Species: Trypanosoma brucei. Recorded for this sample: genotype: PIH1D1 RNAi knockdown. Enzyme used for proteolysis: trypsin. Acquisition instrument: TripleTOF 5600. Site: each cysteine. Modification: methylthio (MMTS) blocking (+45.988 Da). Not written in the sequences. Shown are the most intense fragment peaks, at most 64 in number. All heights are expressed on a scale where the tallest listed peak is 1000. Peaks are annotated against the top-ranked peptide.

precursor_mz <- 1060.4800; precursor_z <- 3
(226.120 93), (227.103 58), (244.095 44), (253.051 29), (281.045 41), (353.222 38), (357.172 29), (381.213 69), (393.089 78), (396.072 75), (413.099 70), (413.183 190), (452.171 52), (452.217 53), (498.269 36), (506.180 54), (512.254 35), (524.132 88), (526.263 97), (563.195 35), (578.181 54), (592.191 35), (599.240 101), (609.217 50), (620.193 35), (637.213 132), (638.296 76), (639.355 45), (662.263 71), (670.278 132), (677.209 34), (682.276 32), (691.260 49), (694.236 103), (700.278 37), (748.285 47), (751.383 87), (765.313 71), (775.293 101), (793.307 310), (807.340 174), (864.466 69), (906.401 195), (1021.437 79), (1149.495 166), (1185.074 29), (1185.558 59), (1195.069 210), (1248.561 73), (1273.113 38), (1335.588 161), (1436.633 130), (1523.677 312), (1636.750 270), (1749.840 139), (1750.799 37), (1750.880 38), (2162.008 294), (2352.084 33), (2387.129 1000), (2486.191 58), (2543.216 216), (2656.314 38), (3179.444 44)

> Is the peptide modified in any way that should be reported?
No modifications to list.

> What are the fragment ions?
  226.120 internal-PQ
  227.103 internal-PE
  244.095 internal-DQ
  253.051 a2
  281.045 b2
  357.172 internal-DQL
  393.089 internal-CDQ
  396.072 b3
  413.183 internal-PEW
  452.171 y3
  452.217 internal-PQPE
  506.180 internal-CDQL
  524.132 b4
  526.263 internal-PEWI
  599.240 y4
  609.217 a5
  620.193 b5-NH3
  637.213 b5
  638.296 internal-PQPEW
  639.355 internal-PEWIL
  670.278 y5
  677.209 b6-NH3
  694.236 b6
  751.383 internal-PQPEWI
  765.313 a7
  775.293 b7-H2O
  793.307 b7
  807.340 y6
  906.401 y7
  1021.437 y8
  1149.495 y9
  1185.074 y20-H2O^2
  1185.558 y20-NH3^2
  1248.561 y10
  1335.588 y11
  1436.633 y12
  1523.677 y13
  1636.750 y14
  1749.840 y15
  2162.008 y18
  2387.129 y20
  2486.191 y21
  2543.216 y22
  2656.314 y23
  3179.444 prec

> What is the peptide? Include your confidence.
  MCDQLGVPQPEWILSTSVQDVHAFCQR - 99%

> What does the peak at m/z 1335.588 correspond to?
The identity of the m/z 1335.588 peak is y11: the last 11 residues (SVQDVHAFCQR), charge 1+.

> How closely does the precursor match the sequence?
A theoretical m/z of 1060.4795 puts the error at +0.5 ppm.